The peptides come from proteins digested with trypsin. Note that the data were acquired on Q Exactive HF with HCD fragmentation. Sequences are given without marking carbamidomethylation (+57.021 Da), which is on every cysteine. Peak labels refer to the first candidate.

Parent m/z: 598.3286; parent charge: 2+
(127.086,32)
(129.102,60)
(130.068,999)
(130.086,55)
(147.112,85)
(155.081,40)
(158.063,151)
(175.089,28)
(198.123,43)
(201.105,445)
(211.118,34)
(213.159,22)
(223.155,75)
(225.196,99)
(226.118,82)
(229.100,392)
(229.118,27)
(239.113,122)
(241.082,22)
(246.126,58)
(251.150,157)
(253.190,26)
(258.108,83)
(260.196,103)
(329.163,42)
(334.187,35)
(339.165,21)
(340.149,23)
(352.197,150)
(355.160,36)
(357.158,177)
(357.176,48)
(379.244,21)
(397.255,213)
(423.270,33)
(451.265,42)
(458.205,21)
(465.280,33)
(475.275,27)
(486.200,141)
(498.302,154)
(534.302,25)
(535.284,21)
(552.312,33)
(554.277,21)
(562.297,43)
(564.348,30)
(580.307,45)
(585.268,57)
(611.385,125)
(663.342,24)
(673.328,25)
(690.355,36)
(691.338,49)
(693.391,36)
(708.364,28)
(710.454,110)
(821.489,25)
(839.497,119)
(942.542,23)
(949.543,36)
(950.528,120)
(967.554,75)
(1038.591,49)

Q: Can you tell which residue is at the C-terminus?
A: It is lysine (K).

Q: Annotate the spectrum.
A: 147.112 is y(1)+, 260.196 is y(2)+, 397.255 is y(3)+, 498.302 is y(4)+, 611.385 is y(5)+, 710.454 is y(6)+, 839.497 is y(7)+, 967.554 is y(8)+, 1038.591 is y(9)+, 158.063 is b(1)+, 229.100 is b(2)+, 357.158 is b(3)+, 486.200 is b(4)+, 585.268 is b(5)+, 129.102 is y(1)-H2O+, 130.086 is y(1)-NH3+, 379.244 is y(3)-H2O+, 821.489 is y(7)-H2O+, 949.543 is y(8)-H2O+, 950.528 is y(8)-NH3+, 475.275 is y(8)-H2O++, 130.068 is a(1)+, 201.105 is a(2)+, 329.163 is a(3)+, 458.205 is a(4)+, 211.118 is internal TH-CO, 213.159 is internal VL, 223.155 is internal HL-CO, 229.118 is internal EV, 239.113 is internal TH, 251.150 is internal HL, 258.108 is internal QE, 334.187 is internal LTH-H2O, 339.165 is internal QEV-H2O, 352.197 is internal LTH, 357.176 is internal QEV, 451.265 is internal VLTH, 465.280 is internal LTHL

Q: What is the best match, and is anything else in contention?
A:
  [Delta:H(2)C(2)]-MAQEVLTHLK (prob. 0.90)

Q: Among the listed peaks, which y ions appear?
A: y1, y2, y3, y4, y5, y6, y7, y8 and y9.

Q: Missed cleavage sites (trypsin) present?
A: Count: 0.

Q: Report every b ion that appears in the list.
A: b1, b2, b3, b4 and b5.